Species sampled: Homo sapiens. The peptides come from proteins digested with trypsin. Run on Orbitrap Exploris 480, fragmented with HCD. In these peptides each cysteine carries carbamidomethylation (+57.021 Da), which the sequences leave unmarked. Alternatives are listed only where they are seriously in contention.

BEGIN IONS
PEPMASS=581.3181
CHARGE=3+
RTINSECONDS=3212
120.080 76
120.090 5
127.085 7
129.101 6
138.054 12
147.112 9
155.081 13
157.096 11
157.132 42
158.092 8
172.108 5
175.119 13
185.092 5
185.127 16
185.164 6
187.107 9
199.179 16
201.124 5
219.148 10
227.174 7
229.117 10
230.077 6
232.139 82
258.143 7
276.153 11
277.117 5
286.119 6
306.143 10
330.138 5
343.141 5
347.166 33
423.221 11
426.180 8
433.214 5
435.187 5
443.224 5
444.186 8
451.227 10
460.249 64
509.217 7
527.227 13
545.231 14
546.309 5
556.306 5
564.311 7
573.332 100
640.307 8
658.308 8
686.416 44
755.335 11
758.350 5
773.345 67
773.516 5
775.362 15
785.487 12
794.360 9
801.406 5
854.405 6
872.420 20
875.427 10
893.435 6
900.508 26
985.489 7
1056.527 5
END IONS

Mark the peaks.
{"y1 +R": 175.119, "y2 +G": 232.139, "y3 +N[Deamidated]": 347.166, "y4 +I": 460.249, "y5 +L": 573.332, "y6 +I": 686.416, "y7 +V": 785.487, "y8 +D": 900.508, "b2 +AL": 185.127, "b11": 1056.527, "y1-NH3": 158.092, "y3-NH3": 330.138, "y4-NH3": 443.224, "y5-NH3": 556.306, "a2": 157.132, "internal PG-CO": 127.085, "internal PG": 155.081, "internal IL-CO": 199.179, "internal ID-CO": 201.124, "internal IL": 227.174, "internal ID": 229.117, "internal PGM": 286.119, "internal PGMG": 343.141, "internal PGMGT": 444.186}

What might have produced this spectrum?
ALPGMGTTIDVILIN[Deamidated]GR, firm

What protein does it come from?
Eukaryotic translation initiation factor 5B (EIF5B, O60841), residues 865 to 881.

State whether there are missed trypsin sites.
No.